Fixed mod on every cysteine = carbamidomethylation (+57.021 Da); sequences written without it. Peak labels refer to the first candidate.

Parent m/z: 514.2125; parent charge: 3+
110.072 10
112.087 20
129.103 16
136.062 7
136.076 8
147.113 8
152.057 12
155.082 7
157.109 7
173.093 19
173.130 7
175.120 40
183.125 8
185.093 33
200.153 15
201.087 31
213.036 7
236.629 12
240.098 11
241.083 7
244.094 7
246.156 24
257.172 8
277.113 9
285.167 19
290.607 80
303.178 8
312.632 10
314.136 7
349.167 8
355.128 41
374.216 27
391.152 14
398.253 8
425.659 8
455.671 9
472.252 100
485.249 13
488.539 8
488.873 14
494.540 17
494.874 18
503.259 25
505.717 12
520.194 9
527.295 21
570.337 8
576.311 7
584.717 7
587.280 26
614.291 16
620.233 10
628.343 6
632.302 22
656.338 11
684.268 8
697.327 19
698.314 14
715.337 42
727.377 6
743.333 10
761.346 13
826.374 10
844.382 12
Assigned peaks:
y_1 +R: 175.120
y_2 +Q: 303.178
y_3 +A: 374.216
y_4 +E: 503.259
y_5 +E: 632.302
y_6 +E: 761.346
b_2 +RQ: 285.167
b_3 +L: 398.253
b_4^2 +E[+52.9115]: 290.607
b_5^2 +E: 355.128
y_1-H2O: 157.109
y_4-H2O: 485.249
y_5-H2O: 614.291
y_6-H2O: 743.333
a_2: 257.172
imm(R-NH3): 112.087
Leading candidate: RQLEEAEEEAQR with an iron(III) ion in place of three protons (+52.911 Da) (unlocalised), 90%
Source protein: Myosin-9 (MYH9, P35579)
Residues: 1877-1888
Protein's organism: Homo sapiens
Observed mass: 1539.616 Da

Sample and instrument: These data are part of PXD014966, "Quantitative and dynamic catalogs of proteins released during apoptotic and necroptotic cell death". The sample analysed here came from Homo sapiens. The study maps proteins released by human myeloid cells undergoing TNF-induced apoptosis or necroptosis using label-free proteomics in time-course experiments. These runs are total proteomes of cells treated with vehicle, a caspase inhibitor, or TNF plus a SMAC mimetic for 1 to 7 hours. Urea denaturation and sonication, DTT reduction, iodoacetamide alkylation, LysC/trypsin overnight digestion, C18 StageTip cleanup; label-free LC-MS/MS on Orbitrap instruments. Sample details: time: 7 h; method: label-free. Protein digestion was performed with trypsin. Peptides were fragmented with HCD.